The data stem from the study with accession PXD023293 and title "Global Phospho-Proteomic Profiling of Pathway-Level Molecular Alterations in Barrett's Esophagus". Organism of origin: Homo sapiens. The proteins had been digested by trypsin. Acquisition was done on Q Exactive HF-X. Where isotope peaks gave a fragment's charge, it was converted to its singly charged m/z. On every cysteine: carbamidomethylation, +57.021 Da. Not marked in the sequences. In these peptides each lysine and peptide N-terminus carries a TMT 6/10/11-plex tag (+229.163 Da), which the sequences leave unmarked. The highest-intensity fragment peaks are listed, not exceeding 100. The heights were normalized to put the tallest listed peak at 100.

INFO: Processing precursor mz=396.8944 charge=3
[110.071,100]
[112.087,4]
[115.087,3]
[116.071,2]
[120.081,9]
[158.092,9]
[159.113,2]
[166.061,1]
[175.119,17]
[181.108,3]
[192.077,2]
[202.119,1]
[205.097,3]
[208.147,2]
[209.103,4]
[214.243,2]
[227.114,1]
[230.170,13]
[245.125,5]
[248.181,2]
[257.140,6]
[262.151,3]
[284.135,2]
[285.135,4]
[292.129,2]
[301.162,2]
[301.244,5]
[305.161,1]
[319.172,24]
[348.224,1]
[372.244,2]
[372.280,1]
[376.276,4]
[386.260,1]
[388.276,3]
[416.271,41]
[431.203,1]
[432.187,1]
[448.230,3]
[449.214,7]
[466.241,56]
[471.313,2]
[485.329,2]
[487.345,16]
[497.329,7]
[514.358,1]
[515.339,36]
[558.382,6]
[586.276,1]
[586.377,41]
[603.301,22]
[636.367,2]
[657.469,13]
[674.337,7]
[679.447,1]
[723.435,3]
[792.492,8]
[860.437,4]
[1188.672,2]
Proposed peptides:
#1 VSVAHFGSR (99%)
Chemical formula: C50[13C]4H86N15[15N]O14
Calculated mass: 1187.6614 Da
Precursor mass error: -0.0 ppm
Explained intensity: 88%
Cleavages seen: 8 of 8
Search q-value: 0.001
Species: Homo sapiens
Precursor neutral mass: 1187.661 Da
Peak identities: 175.12 [y1], 262.15 [y2], 319.17 [y3], 466.24 [y4], 603.30 [y5], 674.34 [y6], 860.44 [y8], 416.27 [b2], 515.34 [b3], 586.38 [b4], 723.44 [b5], 158.09 [y1-NH3], 245.13 [y2-NH3], 301.16 [y3-H2O], 448.23 [y4-H2O], 449.21 [y4-NH3], 586.28 [y5-NH3], 497.33 [b3-H2O], 301.24 [a1], 388.28 [a2], 487.35 [a3], 558.38 [a4], 1188.67 [parent], 181.11 [int AH-CO], 205.10 [int FG], 209.10 [int AH], 257.14 [int HF-CO], 285.14 [int HF], 292.13 [int FGS], 110.07 [imm(H)], 112.09 [imm(R-NH3)], 120.08 [imm(F)], 230.17 [whole tag]